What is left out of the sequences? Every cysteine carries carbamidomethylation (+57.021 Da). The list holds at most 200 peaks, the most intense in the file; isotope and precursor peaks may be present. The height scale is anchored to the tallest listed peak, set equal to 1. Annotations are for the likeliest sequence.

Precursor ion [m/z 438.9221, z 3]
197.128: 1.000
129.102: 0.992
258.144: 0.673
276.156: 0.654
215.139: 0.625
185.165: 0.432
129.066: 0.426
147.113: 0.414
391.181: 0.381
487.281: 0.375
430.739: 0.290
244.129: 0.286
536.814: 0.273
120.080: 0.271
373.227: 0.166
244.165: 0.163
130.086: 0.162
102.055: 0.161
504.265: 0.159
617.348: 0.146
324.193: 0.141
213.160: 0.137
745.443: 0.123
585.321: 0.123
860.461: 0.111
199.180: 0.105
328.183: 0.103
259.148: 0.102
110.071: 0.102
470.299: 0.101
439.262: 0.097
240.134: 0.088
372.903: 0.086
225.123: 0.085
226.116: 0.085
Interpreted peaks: 147.11 is y1 +K, 276.16 is y2 +E, 391.18 is y3 +D, 504.27 is y4 +L, 617.35 is y5 +L, 745.44 is y6 +K, 373.23 is y6++, 430.74 is y7++ +D, 487.28 is y8++ +L, 536.81 is y9++ +V, 129.10 is y1-H2O, 130.09 is y1-NH3, 258.14 is y2-H2O, 225.12 is b2-H2O, 324.19 is b3-H2O, 102.06 is a1, 215.14 is a2, 185.17 is internal IV-CO, 213.16 is internal IV, 244.13 is internal DK, 328.18 is internal VLD, 470.30 is internal LDKL, 259.15 is y2-H2O M+1
Matches:
* EIVLDKLLDEK | 99%
Mods: none; Mass error: +0.2 ppm; Explained intensity: 72%; Bonds covered: 9 of 10; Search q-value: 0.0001; Neutral mass: 1313.744 Da

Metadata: The specimen is from Caenorhabditis elegans. The protease used was trypsin. Setup: Q Exactive HF, HCD.